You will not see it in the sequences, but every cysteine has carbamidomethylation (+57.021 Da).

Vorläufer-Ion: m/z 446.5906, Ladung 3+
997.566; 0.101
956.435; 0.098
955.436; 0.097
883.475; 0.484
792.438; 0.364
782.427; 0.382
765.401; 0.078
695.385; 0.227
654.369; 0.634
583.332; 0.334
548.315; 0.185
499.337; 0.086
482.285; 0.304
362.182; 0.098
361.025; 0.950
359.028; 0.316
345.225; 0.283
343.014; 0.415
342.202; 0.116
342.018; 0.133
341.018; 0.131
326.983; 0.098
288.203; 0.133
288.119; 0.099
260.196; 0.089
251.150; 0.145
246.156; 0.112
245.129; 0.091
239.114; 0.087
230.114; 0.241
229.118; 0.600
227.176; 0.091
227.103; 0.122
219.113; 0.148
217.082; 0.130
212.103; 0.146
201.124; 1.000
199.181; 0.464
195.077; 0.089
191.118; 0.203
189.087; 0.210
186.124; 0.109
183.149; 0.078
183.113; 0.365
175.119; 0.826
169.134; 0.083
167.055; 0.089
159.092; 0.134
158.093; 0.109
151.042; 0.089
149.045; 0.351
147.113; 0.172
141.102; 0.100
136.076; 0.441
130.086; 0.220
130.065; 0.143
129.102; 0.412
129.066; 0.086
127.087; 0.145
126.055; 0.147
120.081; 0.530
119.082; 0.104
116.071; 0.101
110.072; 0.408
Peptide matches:
* LDLLTQATHVAR	confident
Modified residues: none; Calculated monoisotopic mass: 1336.7463 Da; Matched intensity: 37%; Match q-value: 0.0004; From protein: Tectonic-2 (Tctn2, Q2MV57); Position in protein: 506-517; Measured neutral mass: 1336.750 Da
Peak identities:
  110.072 imm. H
  158.093 y_1-NH3
  175.119 y_1
  201.124 a_2
  229.118 b_2
  246.156 y_2
  342.202 b_3
  345.225 y_3
  482.285 y_4
  583.332 y_5
  654.369 y_6
  765.401 y_7-NH3
  782.427 y_7
  883.475 y_8

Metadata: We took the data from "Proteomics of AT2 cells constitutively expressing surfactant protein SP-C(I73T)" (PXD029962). The sample was sourced from Mus musculus. Proteomic comparison of isolated lung alveolar type 2 cells from postnatal day 21 mice. Mice carry the surfactant protein C I73T knock-in mutation, with or without AT2-specific Emc3 deletion, and are compared with controls. The aim is to see how Emc3 loss changes the proteome altered by the mutation. The peptides result from digestion with trypsin. The mass spectrometer used was Q Exactive HF, with HCD as the fragmentation method.